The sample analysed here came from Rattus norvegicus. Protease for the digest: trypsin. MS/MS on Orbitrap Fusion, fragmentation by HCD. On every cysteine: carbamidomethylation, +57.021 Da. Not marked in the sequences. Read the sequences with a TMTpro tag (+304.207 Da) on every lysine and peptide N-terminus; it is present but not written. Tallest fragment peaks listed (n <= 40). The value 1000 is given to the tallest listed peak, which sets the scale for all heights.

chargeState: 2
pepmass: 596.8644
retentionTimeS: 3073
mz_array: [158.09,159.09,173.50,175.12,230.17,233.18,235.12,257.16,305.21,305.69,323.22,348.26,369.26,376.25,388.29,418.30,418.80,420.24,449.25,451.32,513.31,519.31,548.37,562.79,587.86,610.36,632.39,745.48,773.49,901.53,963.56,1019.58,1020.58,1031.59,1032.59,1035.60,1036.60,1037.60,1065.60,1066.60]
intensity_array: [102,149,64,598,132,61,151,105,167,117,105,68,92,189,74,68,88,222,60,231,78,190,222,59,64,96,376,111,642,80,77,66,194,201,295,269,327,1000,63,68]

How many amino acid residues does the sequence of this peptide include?
The peptide has 8 residues.

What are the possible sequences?
1) DVLLSSVR, probability 98%

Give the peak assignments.
y1: 175.12
y7: 773.49
b1: 420.24
b2: 519.31
b3: 632.39
b4: 745.48
y1-NH3: 158.09
y2-NH3: 257.16
b6-H2O: 901.53
precursor-H2O²⁺: 587.86
cleaved tag: 305.21